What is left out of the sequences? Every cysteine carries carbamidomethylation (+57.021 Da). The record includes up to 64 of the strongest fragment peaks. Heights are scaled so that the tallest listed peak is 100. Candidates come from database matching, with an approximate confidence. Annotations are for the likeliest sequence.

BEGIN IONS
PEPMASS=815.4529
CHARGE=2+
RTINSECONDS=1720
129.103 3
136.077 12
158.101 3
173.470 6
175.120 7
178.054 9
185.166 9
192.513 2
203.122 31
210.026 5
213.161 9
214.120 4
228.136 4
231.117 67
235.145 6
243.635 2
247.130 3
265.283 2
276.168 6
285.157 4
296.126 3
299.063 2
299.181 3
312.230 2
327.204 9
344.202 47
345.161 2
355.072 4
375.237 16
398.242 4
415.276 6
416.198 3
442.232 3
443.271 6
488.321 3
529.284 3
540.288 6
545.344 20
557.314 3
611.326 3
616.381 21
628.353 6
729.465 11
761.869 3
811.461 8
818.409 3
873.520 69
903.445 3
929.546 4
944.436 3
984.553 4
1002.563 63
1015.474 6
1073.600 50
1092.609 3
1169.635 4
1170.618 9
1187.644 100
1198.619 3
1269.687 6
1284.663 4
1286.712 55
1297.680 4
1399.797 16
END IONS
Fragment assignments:
m/z 175.120: y1
m/z 185.166: internal-VI-CO
m/z 203.122: a2
m/z 213.161: internal-VI
m/z 214.120: internal-VN
m/z 231.117: b2
m/z 276.168: y2
m/z 285.157: internal-VNA
m/z 312.230: internal-VIV
m/z 327.204: internal-IVN
m/z 344.202: b3
m/z 375.237: y3
m/z 398.242: internal-IVNA
m/z 415.276: a4
m/z 443.271: b4
m/z 488.321: y4
m/z 540.288: b5-NH3
m/z 545.344: y5
m/z 557.314: b5
m/z 611.326: b6-NH3
m/z 616.381: y6
m/z 628.353: b6
m/z 729.465: y7
m/z 873.520: y9
m/z 984.553: y10-H2O
m/z 1002.563: y10
m/z 1073.600: y11
m/z 1169.635: y12-H2O
m/z 1170.618: y12-NH3
m/z 1187.644: y12
m/z 1269.687: y13-NH3
m/z 1286.712: y13
m/z 1399.797: y14
Putative IDs:
1. MVIVNAEGSLAGIVTR, probability 0.99
PTMs: none
Formula: C70H124N20O22S
Monoisotopic mass: 1628.8920 Da
Order not fixed by the main ion series: M1-V2, G8-S9

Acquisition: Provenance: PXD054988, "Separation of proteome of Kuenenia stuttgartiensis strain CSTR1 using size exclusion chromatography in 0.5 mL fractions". This one is from Candidatus Kuenenia stuttgartensis. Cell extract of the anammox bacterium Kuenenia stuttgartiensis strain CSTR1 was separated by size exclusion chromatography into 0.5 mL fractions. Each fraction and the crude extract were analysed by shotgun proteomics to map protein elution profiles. Sample conditions: run type: fraction series; strain: CSTR1; material: cell extract; extract: size exclusion fraction F3 (0.5 mL); fraction: F3. Enzyme used for proteolysis: trypsin. How were the spectra acquired? On Orbitrap Fusion, using HCD.